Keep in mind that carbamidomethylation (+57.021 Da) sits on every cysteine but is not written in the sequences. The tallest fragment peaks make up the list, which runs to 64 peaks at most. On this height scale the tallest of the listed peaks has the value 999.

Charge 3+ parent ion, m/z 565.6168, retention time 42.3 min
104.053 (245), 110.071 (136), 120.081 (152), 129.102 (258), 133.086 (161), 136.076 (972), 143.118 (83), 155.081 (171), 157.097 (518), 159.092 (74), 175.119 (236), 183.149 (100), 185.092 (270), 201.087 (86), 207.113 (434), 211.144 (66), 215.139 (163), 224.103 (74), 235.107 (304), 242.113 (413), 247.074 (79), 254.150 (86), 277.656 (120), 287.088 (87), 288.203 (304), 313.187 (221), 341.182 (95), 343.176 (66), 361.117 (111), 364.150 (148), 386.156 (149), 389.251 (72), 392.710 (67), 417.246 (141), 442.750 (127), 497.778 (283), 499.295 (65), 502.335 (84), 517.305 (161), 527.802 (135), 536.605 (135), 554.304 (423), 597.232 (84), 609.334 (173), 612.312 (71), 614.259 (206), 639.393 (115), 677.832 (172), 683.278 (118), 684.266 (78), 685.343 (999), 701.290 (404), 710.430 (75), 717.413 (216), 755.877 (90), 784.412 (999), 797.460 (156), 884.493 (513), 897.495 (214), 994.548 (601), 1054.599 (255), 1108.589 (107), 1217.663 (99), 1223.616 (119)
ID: SPGVMDNPLVMHQ[Deamidated]LR
Conf.: 99%
PTMs: deamidation on Q13 | Elemental formula: C72H119N21O22S2 | Mass error: +0.3 ppm | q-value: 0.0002 | Source protein: Myosin-7 (MYH7, P12883) | Protein's organism: Homo sapiens | Precursor neutral mass: 1693.829 Da
Ions assigned:
784.412	y6
685.343	y5
994.548	y8
157.097	a2
554.304	y4
242.113	b3
701.290	b7
288.203	y2
497.778	y8^2
185.092	b2
104.053	immonium M
175.119	y1
313.187	a4
897.495	y7
614.259	internal PGVMDN
677.832	y11^2
155.081	internal PG
417.246	y3
110.071	immonium H
536.605	y14^3
277.656	y4^2
1223.616	y10
683.278	b7-18
361.117	internal MDN
1108.589	y9
183.149	internal PL-28
341.182	b4
755.877	y13^2
254.150	internal PGV
247.074	internal MD
684.266	b7-17
224.103	b3-18
612.312	y10^2
392.710	y6^2
343.176	y5^2
211.144	internal PL

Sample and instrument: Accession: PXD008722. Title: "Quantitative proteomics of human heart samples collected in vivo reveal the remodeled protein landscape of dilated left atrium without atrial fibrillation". The sample derives from Homo sapiens. Recorded for this sample: material: right atrium biopsy; clinical group: mitral valve regurgitation; fraction: 5. Enzyme: trypsin. Mass spectrometer: Q Exactive. Fragmentation method: HCD.